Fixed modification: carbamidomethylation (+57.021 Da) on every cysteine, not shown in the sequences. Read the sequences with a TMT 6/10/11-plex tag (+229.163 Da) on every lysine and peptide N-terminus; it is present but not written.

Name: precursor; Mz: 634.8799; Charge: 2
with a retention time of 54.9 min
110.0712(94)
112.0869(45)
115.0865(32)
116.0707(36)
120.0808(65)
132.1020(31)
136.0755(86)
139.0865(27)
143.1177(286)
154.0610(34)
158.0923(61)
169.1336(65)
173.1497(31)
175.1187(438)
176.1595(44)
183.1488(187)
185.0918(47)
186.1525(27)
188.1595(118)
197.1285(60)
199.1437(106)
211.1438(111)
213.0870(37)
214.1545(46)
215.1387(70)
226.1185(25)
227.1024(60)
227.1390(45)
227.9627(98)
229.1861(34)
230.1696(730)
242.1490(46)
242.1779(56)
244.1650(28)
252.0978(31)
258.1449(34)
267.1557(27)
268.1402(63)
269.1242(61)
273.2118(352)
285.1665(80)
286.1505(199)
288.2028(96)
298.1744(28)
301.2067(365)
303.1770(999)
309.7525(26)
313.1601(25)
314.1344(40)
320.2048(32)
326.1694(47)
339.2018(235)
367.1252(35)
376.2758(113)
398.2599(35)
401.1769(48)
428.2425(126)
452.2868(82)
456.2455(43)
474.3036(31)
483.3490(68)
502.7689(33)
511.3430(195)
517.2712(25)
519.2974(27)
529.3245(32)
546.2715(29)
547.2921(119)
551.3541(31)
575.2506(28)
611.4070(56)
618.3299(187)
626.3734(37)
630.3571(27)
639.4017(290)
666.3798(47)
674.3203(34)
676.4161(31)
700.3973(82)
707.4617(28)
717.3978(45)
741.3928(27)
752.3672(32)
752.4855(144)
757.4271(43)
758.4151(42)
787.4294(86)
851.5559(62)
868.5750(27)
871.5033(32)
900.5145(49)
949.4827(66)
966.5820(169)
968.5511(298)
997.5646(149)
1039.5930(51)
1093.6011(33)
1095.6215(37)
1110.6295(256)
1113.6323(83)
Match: APIQLVDQR - near certain
Modifications: only the fixed ones
Chemical formula: C53[13C]4H98N15[15N]O16
Backbone bonds with an ion: 8 of 8
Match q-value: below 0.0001
Protein: Dusky (dy, Q9VYU7)
Taxon: Drosophila melanogaster
Identified fragments: {"y1": 175.1187, "y2": 303.1770, "y4": 517.2712, "y5": 630.3571, "y6": 758.4151, "y7": 871.5033, "y8": 968.5511, "b1": 301.2067, "b2": 398.2599, "b3": 511.3430, "b4": 639.4017, "b5": 752.4855, "b6": 851.5559, "b7": 966.5820, "y1-NH3": 158.0923, "y2-H2O": 285.1665, "y2-NH3": 286.1505, "y3-NH3": 401.1769, "y6-NH3": 741.3928, "a1": 273.2118, "a3": 483.3490, "a4": 611.4070, "int(PI-CO)": 183.1488, "int(PI)": 211.1438, "int(IQ-CO)": 214.1545, "int(IQ)": 242.1490, "int(PIQ)": 339.2018, "int(PIQL)": 452.2868, "int(QLVD)": 456.2455, "int(PIQLV)": 551.3541, "int(PIQLVD)": 666.3798, "imm. R-NH3": 112.0869, "tag ion": 230.1696}

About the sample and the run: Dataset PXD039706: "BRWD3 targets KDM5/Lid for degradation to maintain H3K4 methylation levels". The sample originates from Drosophila melanogaster. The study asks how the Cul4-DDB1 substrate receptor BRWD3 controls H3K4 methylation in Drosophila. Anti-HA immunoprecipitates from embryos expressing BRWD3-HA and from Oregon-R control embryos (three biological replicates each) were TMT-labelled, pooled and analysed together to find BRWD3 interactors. Sample details: material: embryos; time: 18-24 h after egg laying; extract: anti-HA immunoprecipitation; mixed conditions: BRWD3-HA IP and Oregon-R control IP, 3 replicates each. Digestion enzyme: trypsin. The measurements used Orbitrap Fusion as the mass spectrometer and HCD for fragmentation.